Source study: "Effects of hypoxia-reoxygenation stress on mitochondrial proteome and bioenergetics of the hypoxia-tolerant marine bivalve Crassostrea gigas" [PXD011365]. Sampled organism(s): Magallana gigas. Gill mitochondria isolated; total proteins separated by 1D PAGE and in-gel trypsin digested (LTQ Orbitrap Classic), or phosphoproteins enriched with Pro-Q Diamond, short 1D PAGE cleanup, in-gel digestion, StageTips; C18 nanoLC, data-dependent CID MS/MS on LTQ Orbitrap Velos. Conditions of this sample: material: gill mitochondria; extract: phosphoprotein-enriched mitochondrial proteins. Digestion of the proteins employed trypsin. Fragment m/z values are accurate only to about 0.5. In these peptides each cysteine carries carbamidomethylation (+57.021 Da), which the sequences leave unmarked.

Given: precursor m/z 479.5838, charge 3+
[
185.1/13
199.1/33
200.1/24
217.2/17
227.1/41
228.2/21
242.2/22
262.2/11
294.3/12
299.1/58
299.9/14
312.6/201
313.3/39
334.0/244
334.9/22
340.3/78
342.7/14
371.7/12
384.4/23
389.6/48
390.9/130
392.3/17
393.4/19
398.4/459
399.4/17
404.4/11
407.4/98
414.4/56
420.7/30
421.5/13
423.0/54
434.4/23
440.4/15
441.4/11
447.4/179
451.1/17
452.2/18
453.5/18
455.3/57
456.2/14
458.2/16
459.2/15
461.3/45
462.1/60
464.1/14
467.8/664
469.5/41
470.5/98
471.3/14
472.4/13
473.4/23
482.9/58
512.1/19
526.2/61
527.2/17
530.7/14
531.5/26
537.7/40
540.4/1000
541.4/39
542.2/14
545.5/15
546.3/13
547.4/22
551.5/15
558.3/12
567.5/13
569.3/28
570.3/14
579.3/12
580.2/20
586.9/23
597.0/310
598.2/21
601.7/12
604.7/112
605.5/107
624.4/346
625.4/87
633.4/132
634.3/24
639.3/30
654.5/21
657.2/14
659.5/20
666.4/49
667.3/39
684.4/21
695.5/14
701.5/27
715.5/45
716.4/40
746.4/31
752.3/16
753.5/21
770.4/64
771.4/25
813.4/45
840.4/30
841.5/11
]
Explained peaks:
m/z 334.0: y6++
m/z 390.9: y7++ +L
m/z 447.4: y8++ +L
m/z 482.9: y9++ +A
m/z 540.4: y10++ +D
m/z 597.0: y11++ +I
m/z 398.4: y11+++
m/z 654.5: y12++ +D
m/z 770.4: b7
m/z 771.4: b7 13C
Peptide: EDIDALLAQSHPK (firm)
Modified residues: none | Chemical formula: C62H101N17O22 | Calculated monoisotopic mass: 1435.7307 Da | Precursor mass error: -0.8 ppm | Explained intensity: 39% | Residues whose order the peaks leave open: A8-K13